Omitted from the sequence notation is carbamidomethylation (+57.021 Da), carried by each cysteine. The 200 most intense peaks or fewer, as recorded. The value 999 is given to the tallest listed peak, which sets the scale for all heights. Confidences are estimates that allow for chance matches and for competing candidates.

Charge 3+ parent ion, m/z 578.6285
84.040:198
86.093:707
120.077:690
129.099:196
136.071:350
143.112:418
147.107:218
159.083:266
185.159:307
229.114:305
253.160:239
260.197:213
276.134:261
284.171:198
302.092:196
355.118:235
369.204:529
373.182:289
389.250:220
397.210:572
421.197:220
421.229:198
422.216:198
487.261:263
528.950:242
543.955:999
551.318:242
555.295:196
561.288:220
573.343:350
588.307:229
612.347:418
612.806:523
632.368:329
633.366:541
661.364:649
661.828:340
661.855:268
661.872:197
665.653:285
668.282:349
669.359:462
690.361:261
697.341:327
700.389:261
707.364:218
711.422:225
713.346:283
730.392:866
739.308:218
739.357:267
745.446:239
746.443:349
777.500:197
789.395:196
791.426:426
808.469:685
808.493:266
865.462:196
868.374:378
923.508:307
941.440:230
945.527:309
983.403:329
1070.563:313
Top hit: [-17.0265]-QTALLDADDPVSQLHK (probable)
Calculated monoisotopic mass: 1732.8632 Da
Mass error: +0.3 ppm
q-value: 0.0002
Source protein: Recombining binding protein suppressor of hairless (RBPJ, Q06330)
Position in protein: 270-285
Neutral mass: 1732.864 Da
Ions assigned: 284.17: y2+, 612.35: y5+, 711.42: y6+, 808.47: y7+, 923.51: y8+, 555.30: y10++, 612.81: y11++, 397.21: b4+, 791.43: y7-NH3+, 86.09: imm L/I

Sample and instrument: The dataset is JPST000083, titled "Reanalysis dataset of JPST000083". Material from Homo sapiens was analysed. Recorded for this sample: strain: 414C2 induced pluripotent stem cell line; material: cells. Enzyme used for proteolysis: trypsin. Measured on TripleTOF 5600.